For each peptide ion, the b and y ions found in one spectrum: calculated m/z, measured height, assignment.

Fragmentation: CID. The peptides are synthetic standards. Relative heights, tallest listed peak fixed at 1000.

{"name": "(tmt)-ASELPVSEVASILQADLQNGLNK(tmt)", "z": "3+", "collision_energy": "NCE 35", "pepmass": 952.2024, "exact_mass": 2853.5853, "mz": [301.207, 376.276, 388.239, 451.766, 490.319, 508.309, 517.282, 603.403, 630.366, 660.424, 665.370, 721.912, 727.419, 774.467, 778.454, 821.970, 826.487, 857.488, 902.526, 907.023, 971.544, 1015.610, 1042.562, 1064.594, 1113.121, 1130.637, 1141.630, 1169.663, 1201.674, 1212.667, 1299.699, 1329.732, 1412.783, 1442.816, 1525.867, 1555.901, 1642.932, 1653.926, 1724.963, 1839.990, 1953.074], "intensity": [20, 824, 39, 59, 627, 20, 196, 294, 569, 804, 98, 216, 98, 961, 137, 98, 373, 137, 588, 137, 78, 216, 314, 59, 549, 529, 333, 59, 451, 647, 196, 177, 1000, 157, 333, 39, 39, 157, 137, 78, 59], "ion": ["b1", "y1", "b2", "y6 2+", "y2", "y7 2+", "b3", "y3", "b4", "y4", "y10 2+", "y11 2+", "b5", "y5", "y12 2+", "y13 2+", "b6", "y14 2+", "y6", "y15 2+", "y16 2+", "y7", "b8", "y18 2+", "y19 2+", "y8", "b9", "y20 2+", "y9", "b10", "b11", "y10", "b12", "y11", "b13", "y12", "y13", "b14", "b15", "b16", "b17"]}

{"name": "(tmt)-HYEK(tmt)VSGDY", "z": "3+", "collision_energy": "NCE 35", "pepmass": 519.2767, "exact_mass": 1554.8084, "mz": [182.081, 297.108, 330.171, 354.130, 367.229, 441.162, 449.248, 508.800, 530.292, 540.230, 558.334, 595.301, 601.850, 630.361, 659.335, 687.875, 897.488], "intensity": [158, 105, 105, 18, 123, 123, 35, 404, 18, 35, 650, 35, 211, 298, 18, 1000, 35], "ion": ["y1", "y2", "b3 2+", "y3", "b1", "y4", "y6 2+", "b4 2+", "b2", "y5", "b5 2+", "y8 2+", "b6 2+", "b7 2+", "b3", "b8 2+", "y6"]}

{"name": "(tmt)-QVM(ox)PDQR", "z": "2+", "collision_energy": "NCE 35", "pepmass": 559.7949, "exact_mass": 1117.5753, "mz": [303.178, 358.229, 457.297, 515.257, 604.333, 816.412], "intensity": [1000, 27, 27, 27, 81, 811], "ion": ["y2", "b1", "b2", "y4", "b3", "b5"]}

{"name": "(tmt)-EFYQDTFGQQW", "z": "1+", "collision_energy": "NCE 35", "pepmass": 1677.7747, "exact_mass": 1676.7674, "mz": [506.281, 669.345, 797.403, 912.430, 1009.437, 1013.478, 1160.546, 1172.501, 1217.568, 1319.569, 1345.626, 1473.685], "intensity": [60, 100, 250, 950, 10, 300, 460, 20, 290, 20, 810, 1000], "ion": ["b2", "b3", "b4", "b5", "y8", "b6", "b7", "y9", "b8", "y10", "b9", "b10"]}

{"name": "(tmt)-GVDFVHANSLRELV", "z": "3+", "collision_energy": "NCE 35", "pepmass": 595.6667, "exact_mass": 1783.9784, "mz": [231.170, 287.192, 315.203, 358.719, 386.260, 415.740, 442.745, 451.259, 478.264, 501.287, 516.314, 519.788, 535.285, 569.322, 578.801, 629.398, 635.343, 642.857, 648.355, 700.370, 713.394, 716.430, 747.424, 749.904, 777.915, 830.473, 834.457, 884.483, 901.510, 1038.569], "intensity": [35, 59, 24, 12, 24, 24, 647, 35, 1000, 635, 94, 953, 165, 82, 282, 94, 47, 259, 318, 12, 71, 153, 871, 12, 294, 506, 235, 82, 541, 82], "ion": ["y2", "b1", "y5 2+", "y6 2+", "b2", "y7 2+", "b6 2+", "y8 2+", "b7 2+", "b3", "y4", "y9 2+", "b8 2+", "y10 2+", "b9 2+", "y5", "b10 2+", "y11 2+", "b4", "y12 2+", "b11 2+", "y6", "b5", "y13 2+", "b12 2+", "y7", "b13 2+", "b6", "y8", "y9"]}

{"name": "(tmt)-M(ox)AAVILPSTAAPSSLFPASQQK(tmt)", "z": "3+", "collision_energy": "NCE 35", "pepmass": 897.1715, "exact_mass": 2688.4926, "mz": [360.216, 376.276, 377.206, 444.261, 504.334, 517.795, 519.280, 574.337, 617.853, 618.348, 632.393, 661.369, 709.896, 719.425, 731.432, 745.414, 780.933, 790.462, 831.457, 844.516, 874.973, 887.515, 923.499, 941.569, 980.041, 1028.601, 1034.583, 1036.583, 1086.117, 1121.636, 1129.649, 1147.667, 1157.154, 1200.686, 1234.699, 1271.723, 1321.731, 1418.784, 1455.808, 1489.821, 1542.840, 1560.858, 1655.924, 1802.992], "intensity": [20, 200, 50, 120, 130, 120, 40, 30, 50, 130, 110, 70, 670, 230, 340, 180, 110, 100, 70, 1000, 90, 790, 60, 60, 50, 80, 730, 150, 40, 20, 120, 110, 50, 150, 60, 690, 20, 260, 10, 20, 10, 10, 30, 50], "ion": ["y4 2+", "y1", "b1", "y6 2+", "y2", "y7 2+", "b3", "y8 2+", "y9 2+", "b4", "y3", "y10 2+", "y11 2+", "y4", "b5", "y12 2+", "y13 2+", "y5", "y14 2+", "b6", "y15 2+", "y6", "y16 2+", "b7", "y17 2+", "b8", "y7", "y18 2+", "y19 2+", "y20 2+", "b9", "y8", "y21 2+", "b10", "y9", "b11", "y10", "y11", "b13", "y12", "b14", "y13", "b15", "b16"]}

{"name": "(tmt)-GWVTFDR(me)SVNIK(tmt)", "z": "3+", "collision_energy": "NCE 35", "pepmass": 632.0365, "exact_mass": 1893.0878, "mz": [188.642, 287.192, 376.276, 473.271, 480.314, 489.360, 537.827, 553.303, 572.339, 596.819, 603.403, 611.361, 646.353, 661.885, 673.387, 702.471, 703.375, 711.419, 759.917, 789.503, 804.459, 820.456, 935.482, 959.620, 1074.647, 1105.599, 1291.700], "intensity": [10, 70, 350, 190, 1000, 200, 50, 170, 250, 80, 400, 170, 40, 170, 180, 200, 290, 210, 70, 290, 210, 100, 720, 30, 20, 10, 10], "ion": ["y1 2+", "b1", "y1", "b2", "y6 2+", "y2", "y7 2+", "b7 2+", "b3", "b8 2+", "y3", "y8 2+", "b9 2+", "y9 2+", "b4", "y4", "b10 2+", "y10 2+", "b11 2+", "y5", "y11 2+", "b5", "b6", "y6", "y7", "b7", "b9"]}

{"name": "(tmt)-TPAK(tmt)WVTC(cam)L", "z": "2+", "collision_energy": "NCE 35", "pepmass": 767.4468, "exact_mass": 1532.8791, "mz": [292.133, 331.218, 393.180, 428.271, 492.249, 499.308, 521.826, 571.360, 602.341, 621.884, 678.328, 701.899, 856.566, 1035.586, 1042.645, 1106.623, 1141.713, 1203.676, 1242.761], "intensity": [50, 470, 70, 160, 10, 80, 330, 650, 140, 750, 50, 690, 110, 80, 80, 30, 170, 1000, 70], "ion": ["y2", "b1", "y3", "b2", "y4", "b3", "b5 2+", "b6 2+", "y8 2+", "b7 2+", "y5", "b8 2+", "b4", "y6", "b5", "y7", "b6", "y8", "b7"]}

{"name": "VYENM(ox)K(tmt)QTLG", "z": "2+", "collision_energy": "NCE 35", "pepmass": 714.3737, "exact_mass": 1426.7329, "mz": [263.139, 290.171, 392.182, 418.230, 505.763, 506.225, 518.787, 569.792, 583.308, 620.316, 653.260, 664.840, 676.858, 775.488, 922.523, 1010.518, 1036.566, 1138.576, 1165.608], "intensity": [30, 10, 30, 30, 20, 30, 50, 120, 90, 320, 70, 80, 1000, 70, 30, 80, 80, 60, 30], "ion": ["b2", "y3", "b3", "y4", "b6 2+", "b4", "y7 2+", "b7 2+", "y8 2+", "b8 2+", "b5", "y9 2+", "b9 2+", "y5", "y6", "b6", "y7", "b7", "y8"]}

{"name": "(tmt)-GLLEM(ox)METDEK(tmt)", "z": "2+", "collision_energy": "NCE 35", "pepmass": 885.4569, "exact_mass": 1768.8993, "mz": [287.192, 376.276, 400.276, 505.318, 513.360, 620.345, 642.402, 721.393, 789.438, 850.436, 920.478, 981.476, 1049.521, 1128.511, 1150.569, 1257.554, 1265.595, 1370.638, 1394.638, 1483.722], "intensity": [50, 210, 150, 1000, 170, 80, 320, 220, 90, 140, 60, 140, 110, 150, 40, 80, 620, 70, 120, 30], "ion": ["b1", "y1", "b2", "y2", "b3", "y3", "b4", "y4", "b5", "y5", "b6", "y6", "b7", "y7", "b8", "y8", "b9", "y9", "b10", "y10"]}

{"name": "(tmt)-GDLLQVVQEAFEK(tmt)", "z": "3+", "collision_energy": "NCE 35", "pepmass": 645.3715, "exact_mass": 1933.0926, "mz": [326.697, 376.276, 402.219, 426.737, 490.766, 505.318, 515.303, 540.300, 589.835, 628.387, 652.387, 653.864, 723.424, 756.445, 766.948, 852.466, 855.514, 954.582, 980.525, 1079.593, 1082.641, 1211.683, 1282.720], "intensity": [40, 1000, 80, 40, 100, 960, 100, 80, 340, 260, 720, 200, 260, 120, 40, 120, 300, 560, 80, 20, 60, 40, 60], "ion": ["y3 2+", "y1", "b2", "y5 2+", "y6 2+", "y2", "b3", "y7 2+", "y8 2+", "b4", "y3", "y9 2+", "y4", "b5", "y11 2+", "y5", "b6", "b7", "y6", "y7", "b8", "b9", "b10"]}

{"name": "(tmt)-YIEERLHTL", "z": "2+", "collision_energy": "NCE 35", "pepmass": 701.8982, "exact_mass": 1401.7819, "mz": [370.208, 393.234, 460.756, 483.293, 506.318, 517.298, 585.827, 635.360, 636.351, 639.394, 764.403, 768.436, 897.479, 920.504, 1010.563, 1033.588, 1170.647], "intensity": [50, 200, 140, 20, 160, 40, 550, 1000, 550, 260, 210, 650, 200, 100, 330, 60, 20], "ion": ["y3", "b1", "b5 2+", "y4", "b2", "b6 2+", "b7 2+", "b3", "b8 2+", "y5", "b4", "y6", "y7", "b5", "y8", "b6", "b7"]}

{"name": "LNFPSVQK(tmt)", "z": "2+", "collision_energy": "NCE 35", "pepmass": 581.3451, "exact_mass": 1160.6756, "mz": [228.134, 345.721, 375.203, 376.276, 394.247, 467.782, 472.255, 504.334, 524.803, 559.287, 603.403, 658.356, 690.435, 786.414, 787.488, 934.556], "intensity": [170, 60, 220, 290, 750, 1000, 20, 420, 40, 110, 80, 120, 110, 90, 770, 50], "ion": ["b2", "y4 2+", "b3", "y1", "y5 2+", "y6 2+", "b4", "y2", "y7 2+", "b5", "y3", "b6", "y4", "b7", "y5", "y6"]}